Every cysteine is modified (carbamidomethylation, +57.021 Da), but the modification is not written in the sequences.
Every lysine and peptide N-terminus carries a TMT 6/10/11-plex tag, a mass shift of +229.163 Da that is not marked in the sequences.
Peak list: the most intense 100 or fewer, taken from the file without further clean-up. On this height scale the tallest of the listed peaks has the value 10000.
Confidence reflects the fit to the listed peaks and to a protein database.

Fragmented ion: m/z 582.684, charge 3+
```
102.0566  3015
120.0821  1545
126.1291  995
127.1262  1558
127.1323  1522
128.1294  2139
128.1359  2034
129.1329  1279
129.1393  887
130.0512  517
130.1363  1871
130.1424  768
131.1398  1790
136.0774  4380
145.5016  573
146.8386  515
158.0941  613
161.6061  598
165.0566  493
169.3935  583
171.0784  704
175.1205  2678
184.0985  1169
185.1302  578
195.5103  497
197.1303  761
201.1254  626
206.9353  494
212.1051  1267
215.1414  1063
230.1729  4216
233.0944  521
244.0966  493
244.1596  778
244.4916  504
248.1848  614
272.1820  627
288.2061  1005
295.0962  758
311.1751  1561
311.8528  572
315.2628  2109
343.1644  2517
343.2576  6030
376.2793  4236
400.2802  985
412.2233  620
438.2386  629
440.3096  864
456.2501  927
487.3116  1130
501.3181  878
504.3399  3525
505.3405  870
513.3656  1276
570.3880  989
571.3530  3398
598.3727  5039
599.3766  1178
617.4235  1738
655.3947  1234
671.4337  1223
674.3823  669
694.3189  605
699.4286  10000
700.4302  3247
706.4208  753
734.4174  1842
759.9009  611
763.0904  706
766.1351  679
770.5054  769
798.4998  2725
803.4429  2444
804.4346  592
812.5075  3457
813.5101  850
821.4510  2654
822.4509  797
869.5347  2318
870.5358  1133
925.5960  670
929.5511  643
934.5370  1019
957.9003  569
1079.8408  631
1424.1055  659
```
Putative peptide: IPMYSIITPNVLR
Chance of being right: 99%
Modifications: only the fixed ones | Molecular formula: C78[13C]4H137N18[15N]O20S | Cleavages seen: 11 of 12 | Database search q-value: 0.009 | Source protein: Complement C3 (C3, P01027)
Assignments: y6 at 699.4286 | b1 at 343.2576 | y5 at 598.3727 | Imm-Y at 136.0774 | whole tag at 230.1729 | y7 at 812.5075 | b3 at 571.3530 | y6 M+1 at 700.4302 | y1 at 175.1205 | b5 at 821.4510 | b5-H2O at 803.4429 | reporter ion at 128.1294 | a1 at 315.2628 | reporter ion at 128.1359 | reporter ion at 130.1363 | b4 at 734.4174 | reporter ion at 131.1398 | internal PNV at 311.1751 | reporter ion at 127.1262 | reporter ion at 127.1323 | reporter ion at 129.1329 | internal PN at 212.1051 | y5 M+1 at 599.3766 | internal IT at 215.1414 | b6 at 934.5370 | y2 at 288.2061 | reporter ion at 126.1291 | reporter ion at 129.1393 | y4 at 501.3181 | b2 at 440.3096 | y7 M+1 at 813.5101 | b5 M+1 at 822.4509 | reporter ion at 130.1424 | internal IT-H2O at 197.1303 | a4 at 706.4208 | y8 at 925.5960 | internal SI at 201.1254 | internal TPNV at 412.2233 | y1-NH3 at 158.0941

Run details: Sample conditions: organism: Mus musculus; material: skin; treatment: vehicle (propylene glycol, ethanol, water); time: 1 week; fraction: 4. enzyme=trypsin. Setup: Q Exactive, HCD.